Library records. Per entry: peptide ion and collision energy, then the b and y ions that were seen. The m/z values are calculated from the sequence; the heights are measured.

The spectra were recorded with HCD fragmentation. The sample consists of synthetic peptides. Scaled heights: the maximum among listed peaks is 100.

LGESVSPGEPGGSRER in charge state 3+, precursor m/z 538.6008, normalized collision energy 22
m/z: 171.113 | rel_int: 12 | label: b2
m/z: 300.155 | rel_int: 8 | label: b3
m/z: 379.699 | rel_int: 6 | label: y7^2+
m/z: 387.187 | rel_int: 5 | label: b4
m/z: 472.731 | rel_int: 4 | label: y9^2+
m/z: 486.256 | rel_int: 12 | label: b5
m/z: 521.257 | rel_int: 45 | label: y10^2+
m/z: 564.773 | rel_int: 100 | label: y11^2+
m/z: 614.307 | rel_int: 26 | label: y12^2+
m/z: 657.823 | rel_int: 40 | label: y13^2+
m/z: 722.345 | rel_int: 23 | label: y14^2+
m/z: 750.856 | rel_int: 37 | label: y15^2+

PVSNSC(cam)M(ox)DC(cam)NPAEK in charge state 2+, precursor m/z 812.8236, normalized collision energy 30
m/z: 197.128 | rel_int: 93 | label: b2
m/z: 276.155 | rel_int: 42 | label: y2
m/z: 284.160 | rel_int: 41 | label: b3
m/z: 444.245 | rel_int: 85 | label: y4
m/z: 714.763 | rel_int: 41 | label: y12^2+
m/z: 1181.402 | rel_int: 37 | label: b10
m/z: 1227.444 | rel_int: 37 | label: y10
m/z: 1341.487 | rel_int: 31 | label: y11
m/z: 1428.519 | rel_int: 100 | label: y12

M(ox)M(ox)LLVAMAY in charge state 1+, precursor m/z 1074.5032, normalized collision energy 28
m/z: 295.078 | rel_int: 51 | label: b2
m/z: 408.162 | rel_int: 89 | label: b3
m/z: 521.246 | rel_int: 100 | label: b4
m/z: 620.315 | rel_int: 58 | label: b5
m/z: 667.348 | rel_int: 3 | label: y6
m/z: 691.352 | rel_int: 48 | label: b6
m/z: 822.392 | rel_int: 22 | label: b7
m/z: 893.429 | rel_int: 20 | label: b8

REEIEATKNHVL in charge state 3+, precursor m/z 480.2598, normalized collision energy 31
m/z: 132.102 | rel_int: 9 | label: y1
m/z: 231.170 | rel_int: 7 | label: y2
m/z: 368.229 | rel_int: 5 | label: y3
m/z: 391.730 | rel_int: 4 | label: y7^2+
m/z: 415.194 | rel_int: 30 | label: b3
m/z: 482.272 | rel_int: 4 | label: y4
m/z: 528.278 | rel_int: 30 | label: b4
m/z: 536.275 | rel_int: 9 | label: b9^2+
m/z: 604.805 | rel_int: 100 | label: b10^2+
m/z: 610.367 | rel_int: 5 | label: y5
m/z: 657.320 | rel_int: 30 | label: b5
m/z: 711.415 | rel_int: 6 | label: y6
m/z: 728.357 | rel_int: 10 | label: b6
m/z: 782.452 | rel_int: 5 | label: y7
m/z: 829.405 | rel_int: 8 | label: b7
m/z: 1071.543 | rel_int: 5 | label: b9

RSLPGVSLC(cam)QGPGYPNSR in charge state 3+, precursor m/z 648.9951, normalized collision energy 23
m/z: 175.119 | rel_int: 2 | label: y1
m/z: 237.127 | rel_int: 8 | label: y4^2+
m/z: 262.151 | rel_int: 3 | label: y2
m/z: 347.169 | rel_int: 6 | label: y6^2+
m/z: 349.203 | rel_int: 3 | label: b7^2+
m/z: 357.224 | rel_int: 32 | label: b3
m/z: 376.194 | rel_int: 2 | label: y3
m/z: 395.696 | rel_int: 68 | label: y7^2+
m/z: 405.745 | rel_int: 11 | label: b8^2+
m/z: 424.206 | rel_int: 28 | label: y8^2+
m/z: 473.247 | rel_int: 100 | label: y4
m/z: 485.761 | rel_int: 12 | label: b9^2+
m/z: 488.236 | rel_int: 14 | label: y9^2+
m/z: 511.299 | rel_int: 6 | label: b5
m/z: 549.790 | rel_int: 12 | label: b10^2+
m/z: 568.251 | rel_int: 18 | label: y10^2+
m/z: 578.301 | rel_int: 59 | label: b11^2+
m/z: 610.367 | rel_int: 37 | label: b6
m/z: 624.793 | rel_int: 7 | label: y11^2+
m/z: 626.827 | rel_int: 2 | label: b12^2+
m/z: 636.310 | rel_int: 13 | label: y5
m/z: 655.338 | rel_int: 16 | label: b13^2+
m/z: 668.309 | rel_int: 8 | label: y12^2+
m/z: 693.331 | rel_int: 11 | label: y6
m/z: 697.399 | rel_int: 30 | label: b7
m/z: 736.869 | rel_int: 33 | label: b14^2+
m/z: 790.384 | rel_int: 81 | label: y7
m/z: 794.880 | rel_int: 19 | label: y15^2+
m/z: 810.483 | rel_int: 42 | label: b8
m/z: 847.406 | rel_int: 78 | label: y8
m/z: 970.514 | rel_int: 18 | label: b9
m/z: 975.464 | rel_int: 29 | label: y9
m/z: 1098.572 | rel_int: 23 | label: b10
m/z: 1135.495 | rel_int: 13 | label: y10
m/z: 1155.594 | rel_int: 27 | label: b11

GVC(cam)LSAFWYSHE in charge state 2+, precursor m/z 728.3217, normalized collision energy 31
m/z: 148.060 | rel_int: 2 | label: y1
m/z: 157.097 | rel_int: 17 | label: b2
m/z: 285.119 | rel_int: 65 | label: y2
m/z: 317.128 | rel_int: 91 | label: b3
m/z: 372.151 | rel_int: 60 | label: y3
m/z: 430.212 | rel_int: 4 | label: b4
m/z: 434.685 | rel_int: 1 | label: y6^2+
m/z: 535.215 | rel_int: 55 | label: y4
m/z: 588.281 | rel_int: 2 | label: b6
m/z: 650.277 | rel_int: 2 | label: y10^2+
m/z: 721.294 | rel_int: 48 | label: y5
m/z: 735.349 | rel_int: 1 | label: b7
m/z: 868.362 | rel_int: 41 | label: y6
m/z: 939.400 | rel_int: 35 | label: y7
m/z: 1026.432 | rel_int: 100 | label: y8
m/z: 1139.516 | rel_int: 34 | label: y9
m/z: 1299.546 | rel_int: 16 | label: y10

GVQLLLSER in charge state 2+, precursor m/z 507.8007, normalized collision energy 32
m/z: 157.097 | rel_int: 43 | label: b2
m/z: 175.119 | rel_int: 22 | label: y1
m/z: 252.642 | rel_int: 1 | label: y4^2+
m/z: 285.156 | rel_int: 86 | label: b3
m/z: 304.162 | rel_int: 10 | label: y2
m/z: 309.184 | rel_int: 4 | label: y5^2+
m/z: 365.727 | rel_int: 1 | label: y6^2+
m/z: 391.194 | rel_int: 69 | label: y3
m/z: 398.240 | rel_int: 21 | label: b4
m/z: 429.756 | rel_int: 1 | label: y7^2+
m/z: 479.290 | rel_int: 1 | label: y8^2+
m/z: 504.278 | rel_int: 100 | label: y4
m/z: 511.324 | rel_int: 5 | label: b5
m/z: 617.362 | rel_int: 94 | label: y5
m/z: 624.408 | rel_int: 1 | label: b6
m/z: 711.440 | rel_int: 1 | label: b7
m/z: 730.446 | rel_int: 71 | label: y6
m/z: 840.483 | rel_int: 3 | label: b8
m/z: 858.504 | rel_int: 34 | label: y7

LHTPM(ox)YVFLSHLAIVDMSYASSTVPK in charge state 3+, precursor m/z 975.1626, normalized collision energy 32
m/z: 147.113 | rel_int: 9 | label: y1
m/z: 244.166 | rel_int: 56 | label: y2
m/z: 251.150 | rel_int: 100 | label: b2
m/z: 343.234 | rel_int: 5 | label: y3
m/z: 352.198 | rel_int: 51 | label: b3
m/z: 618.346 | rel_int: 6 | label: y6
m/z: 671.834 | rel_int: 5 | label: b11^2+
m/z: 689.383 | rel_int: 4 | label: y7
m/z: 728.376 | rel_int: 8 | label: b12^2+
m/z: 763.895 | rel_int: 8 | label: b13^2+
m/z: 820.437 | rel_int: 9 | label: b14^2+
m/z: 852.446 | rel_int: 5 | label: y8
m/z: 858.418 | rel_int: 4 | label: b7
m/z: 869.971 | rel_int: 3 | label: b15^2+
m/z: 927.485 | rel_int: 6 | label: b16^2+
m/z: 939.478 | rel_int: 5 | label: y9
m/z: 1005.486 | rel_int: 4 | label: b8
m/z: 1036.521 | rel_int: 6 | label: b18^2+
m/z: 1070.519 | rel_int: 8 | label: y10
m/z: 1118.570 | rel_int: 4 | label: b9
m/z: 1185.546 | rel_int: 12 | label: y11
m/z: 1205.602 | rel_int: 8 | label: b10
m/z: 1284.614 | rel_int: 10 | label: y12
m/z: 1286.645 | rel_int: 6 | label: y23^2+
m/z: 1397.698 | rel_int: 7 | label: y13
m/z: 1468.735 | rel_int: 11 | label: y14
m/z: 1718.878 | rel_int: 3 | label: y16

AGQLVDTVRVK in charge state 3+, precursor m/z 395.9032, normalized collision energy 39
m/z: 129.066 | rel_int: 38 | label: b2
m/z: 147.113 | rel_int: 18 | label: y1
m/z: 246.181 | rel_int: 5 | label: y2
m/z: 251.179 | rel_int: 2 | label: y4^2+
m/z: 257.124 | rel_int: 14 | label: b3
m/z: 301.703 | rel_int: 9 | label: y5^2+
m/z: 359.216 | rel_int: 6 | label: y6^2+
m/z: 370.208 | rel_int: 2 | label: b4
m/z: 402.282 | rel_int: 17 | label: y3
m/z: 408.751 | rel_int: 7 | label: y7^2+
m/z: 501.351 | rel_int: 19 | label: y4
m/z: 602.398 | rel_int: 62 | label: y5
m/z: 717.425 | rel_int: 100 | label: y6
m/z: 816.494 | rel_int: 32 | label: y7
m/z: 929.578 | rel_int: 11 | label: y8

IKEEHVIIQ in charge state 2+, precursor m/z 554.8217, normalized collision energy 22
m/z: 147.076 | rel_int: 94 | label: y1
m/z: 242.186 | rel_int: 9 | label: b2
m/z: 260.160 | rel_int: 69 | label: y2
m/z: 371.229 | rel_int: 3 | label: b3
m/z: 373.245 | rel_int: 11 | label: y3
m/z: 425.245 | rel_int: 17 | label: b7^2+
m/z: 472.313 | rel_int: 5 | label: y4
m/z: 481.787 | rel_int: 35 | label: b8^2+
m/z: 498.280 | rel_int: 11 | label: y8^2+
m/z: 500.271 | rel_int: 4 | label: b4
m/z: 609.372 | rel_int: 4 | label: y5
m/z: 637.330 | rel_int: 6 | label: b5
m/z: 736.399 | rel_int: 28 | label: b6
m/z: 738.414 | rel_int: 5 | label: y6
m/z: 849.483 | rel_int: 83 | label: b7
m/z: 867.457 | rel_int: 22 | label: y7
m/z: 962.567 | rel_int: 100 | label: b8
m/z: 995.552 | rel_int: 3 | label: y8

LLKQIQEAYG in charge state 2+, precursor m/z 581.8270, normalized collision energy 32
m/z: 227.175 | rel_int: 17 | label: b2
m/z: 239.103 | rel_int: 100 | label: y2
m/z: 310.140 | rel_int: 4 | label: y3
m/z: 355.270 | rel_int: 4 | label: b3
m/z: 362.739 | rel_int: 9 | label: b6^2+
m/z: 427.261 | rel_int: 24 | label: b7^2+
m/z: 462.779 | rel_int: 8 | label: b8^2+
m/z: 483.329 | rel_int: 25 | label: b4
m/z: 596.413 | rel_int: 21 | label: b5
m/z: 724.472 | rel_int: 12 | label: b6
m/z: 853.514 | rel_int: 15 | label: b7
m/z: 924.551 | rel_int: 47 | label: b8
m/z: 936.479 | rel_int: 20 | label: y8
m/z: 1049.563 | rel_int: 2 | label: y9